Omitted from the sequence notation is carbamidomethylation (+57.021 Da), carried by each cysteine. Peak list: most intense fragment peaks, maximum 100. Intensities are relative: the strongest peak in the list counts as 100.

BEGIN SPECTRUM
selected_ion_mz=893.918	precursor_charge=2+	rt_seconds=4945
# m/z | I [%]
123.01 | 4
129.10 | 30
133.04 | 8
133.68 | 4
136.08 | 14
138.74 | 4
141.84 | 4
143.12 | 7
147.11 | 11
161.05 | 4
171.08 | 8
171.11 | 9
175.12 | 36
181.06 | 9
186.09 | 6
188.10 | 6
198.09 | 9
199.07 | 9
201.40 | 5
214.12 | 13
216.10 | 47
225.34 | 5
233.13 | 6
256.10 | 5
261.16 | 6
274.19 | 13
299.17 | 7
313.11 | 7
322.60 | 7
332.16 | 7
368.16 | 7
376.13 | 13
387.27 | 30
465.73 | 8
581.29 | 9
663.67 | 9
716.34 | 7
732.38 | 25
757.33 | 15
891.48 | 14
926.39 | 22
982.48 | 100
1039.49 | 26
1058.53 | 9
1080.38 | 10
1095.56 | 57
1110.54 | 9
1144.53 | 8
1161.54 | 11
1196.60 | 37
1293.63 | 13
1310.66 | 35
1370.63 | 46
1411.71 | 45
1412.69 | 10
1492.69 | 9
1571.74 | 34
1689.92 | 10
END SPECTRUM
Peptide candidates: {"SQCTNTLSYTEDVLR": "99%"}
Modifications: only the fixed ones | Chemical formula: C73H119N21O29S | Bond coverage: 9 of 14 | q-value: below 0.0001
Peaks accounted for: {"133.04": "imm(C(cam))", "136.08": "imm(Y)", "175.12": "y1+", "188.10": "a2+", "198.09": "b2-H2O+", "199.07": "b2-NH3+", "216.10": "b2+", "376.13": "b3+", "387.27": "y3+", "732.38": "y6+", "982.48": "y8+", "1095.56": "y9+", "1196.60": "y10+", "1293.63": "y11-NH3+", "1310.66": "y11+", "1411.71": "y12+", "1571.74": "y13+"}

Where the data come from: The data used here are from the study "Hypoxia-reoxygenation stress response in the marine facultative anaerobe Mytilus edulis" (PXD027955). The material is from Mytilus edulis. Peptides were generated by digestion with trypsin. Instrument used: Q Exactive.